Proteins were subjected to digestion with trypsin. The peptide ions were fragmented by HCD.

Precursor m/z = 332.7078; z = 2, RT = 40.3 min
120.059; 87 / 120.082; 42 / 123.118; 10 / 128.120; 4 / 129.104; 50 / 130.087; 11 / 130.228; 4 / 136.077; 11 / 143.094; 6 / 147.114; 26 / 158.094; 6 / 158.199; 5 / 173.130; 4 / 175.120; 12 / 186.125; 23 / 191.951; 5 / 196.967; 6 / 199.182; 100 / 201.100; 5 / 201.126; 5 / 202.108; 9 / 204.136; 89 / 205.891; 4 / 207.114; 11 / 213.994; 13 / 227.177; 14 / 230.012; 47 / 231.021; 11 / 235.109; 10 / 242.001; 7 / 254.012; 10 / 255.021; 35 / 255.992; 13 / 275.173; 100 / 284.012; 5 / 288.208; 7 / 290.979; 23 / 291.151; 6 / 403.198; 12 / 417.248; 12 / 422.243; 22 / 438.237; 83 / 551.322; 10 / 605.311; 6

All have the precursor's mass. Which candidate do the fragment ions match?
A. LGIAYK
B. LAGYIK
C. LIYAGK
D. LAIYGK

C

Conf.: near certain
Peak identities:
- 199.182: a2
- 275.173: y3
- 204.136: y2
- 438.237: y4
- 129.104: y1-H2O
- 147.114: y1
- 186.125: y2-H2O
- 227.177: b2
- 207.114: int YA-CO
- 136.077: immonium Y
- 130.087: y1-NH3
- 235.109: int YA
- 551.322: y5